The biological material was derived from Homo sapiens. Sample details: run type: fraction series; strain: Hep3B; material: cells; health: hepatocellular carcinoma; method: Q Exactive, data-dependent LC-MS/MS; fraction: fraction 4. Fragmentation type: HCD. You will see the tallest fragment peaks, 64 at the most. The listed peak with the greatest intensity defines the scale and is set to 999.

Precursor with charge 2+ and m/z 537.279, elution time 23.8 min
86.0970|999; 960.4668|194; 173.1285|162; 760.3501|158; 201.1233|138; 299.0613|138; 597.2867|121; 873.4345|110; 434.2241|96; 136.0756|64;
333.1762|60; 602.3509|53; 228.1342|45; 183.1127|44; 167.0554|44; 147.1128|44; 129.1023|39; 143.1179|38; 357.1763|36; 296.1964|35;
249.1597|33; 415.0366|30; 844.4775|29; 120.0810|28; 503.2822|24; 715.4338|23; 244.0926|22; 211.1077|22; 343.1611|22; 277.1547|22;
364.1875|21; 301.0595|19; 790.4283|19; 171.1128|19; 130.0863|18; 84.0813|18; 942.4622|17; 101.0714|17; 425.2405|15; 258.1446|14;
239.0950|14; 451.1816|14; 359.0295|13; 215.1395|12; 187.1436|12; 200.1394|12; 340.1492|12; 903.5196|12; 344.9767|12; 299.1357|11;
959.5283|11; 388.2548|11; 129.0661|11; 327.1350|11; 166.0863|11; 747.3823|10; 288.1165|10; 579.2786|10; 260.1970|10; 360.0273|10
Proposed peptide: ISLYYTGEK
Conf.: high, 99%
Mods: none | Chemical formula: C50H76N10O16 | Calculated monoisotopic mass: 1072.5441 Da | Observed mass: 1072.543 Da | Order not fixed by the main ion series: G7-E8
Peak identities:
86.0970|999 [Imm-L/I]; 960.4668|194 [y8]; 173.1285|162 [a2]; 760.3501|158 [y6]; 201.1233|138 [b2]; 299.0613|138 [unassigned]; 597.2867|121 [y5]; 873.4345|110 [y7]; 434.2241|96 [y4]; 136.0756|64 [Imm-Y];
333.1762|60 [y3]; 602.3509|53 [unassigned]; 228.1342|45 [unassigned]; 183.1127|44 [b2-H2O]; 167.0554|44 [unassigned]; 147.1128|44 [y1]; 129.1023|39 [y1-H2O]; 143.1179|38 [unassigned]; 357.1763|36 [unassigned]; 296.1964|35 [b3-H2O];
249.1597|33 [internal LY-CO]; 415.0366|30 [unassigned]; 844.4775|29 [unassigned]; 120.0810|28 [unassigned]; 503.2822|24 [unassigned]; 715.4338|23 [unassigned]; 244.0926|22 [unassigned]; 211.1077|22 [unassigned]; 343.1611|22 [unassigned]; 277.1547|22 [internal LY];
364.1875|21 [internal SLY]; 301.0595|19 [unassigned]; 790.4283|19 [unassigned]; 171.1128|19 [unassigned]; 130.0863|18 [y1-NH3]; 84.0813|18 [Imm-K-NH3]; 942.4622|17 [y8-H2O]; 101.0714|17 [unassigned]; 425.2405|15 [unassigned]; 258.1446|14 [y2-H2O];
239.0950|14 [unassigned]; 451.1816|14 [internal YTGE]; 359.0295|13 [unassigned]; 215.1395|12 [unassigned]; 187.1436|12 [unassigned]; 200.1394|12 [unassigned]; 340.1492|12 [unassigned]; 903.5196|12 [unassigned]; 344.9767|12 [unassigned]; 299.1357|11 [unassigned];
959.5283|11 [unassigned]; 388.2548|11 [unassigned]; 129.0661|11 [unassigned]; 327.1350|11 [internal YY]; 166.0863|11 [unassigned]; 747.3823|10 [unassigned]; 288.1165|10 [internal TGE]; 579.2786|10 [y5-H2O]; 260.1970|10 [unassigned]; 360.0273|10 [unassigned]